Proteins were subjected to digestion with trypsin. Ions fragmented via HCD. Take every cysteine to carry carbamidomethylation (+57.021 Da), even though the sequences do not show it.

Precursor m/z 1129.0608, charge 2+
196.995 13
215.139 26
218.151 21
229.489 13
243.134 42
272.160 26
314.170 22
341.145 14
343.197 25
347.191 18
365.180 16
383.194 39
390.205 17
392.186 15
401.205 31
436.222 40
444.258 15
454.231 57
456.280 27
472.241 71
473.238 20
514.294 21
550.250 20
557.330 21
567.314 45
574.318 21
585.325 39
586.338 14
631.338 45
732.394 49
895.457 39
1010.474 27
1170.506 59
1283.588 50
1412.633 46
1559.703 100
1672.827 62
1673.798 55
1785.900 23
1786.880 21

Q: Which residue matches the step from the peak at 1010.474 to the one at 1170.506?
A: The gap amounts to 160.032; the matching residue is cysteine (C) with carbamidomethylation at residue mass 160.031.

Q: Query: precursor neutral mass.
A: Take the m/z, subtract 1.00728, multiply what remains by 2, and you get 2256.107 Da.

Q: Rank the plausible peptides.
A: ELASAIIFEICDYTGNIEAK
Confidence: 0.99

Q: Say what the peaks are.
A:
1559.703: y13
472.241: b5
1170.506: y10
454.231: b5-H2O
1283.588: y11
732.394: y7
1412.633: y12
567.314: b6-H2O
631.338: y6
243.134: b2
383.194: b4-H2O
895.457: y8
585.325: b6
401.205: b4
1010.474: y9
272.160: LAS internal
215.139: a2
343.197: LASA internal
1785.900: y15
314.170: b3
557.330: a6
574.318: y5
218.151: y2
347.191: y3

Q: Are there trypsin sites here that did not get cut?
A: Missed sites: 0.

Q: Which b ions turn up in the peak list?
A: b2, b3, b4, b5 and b6.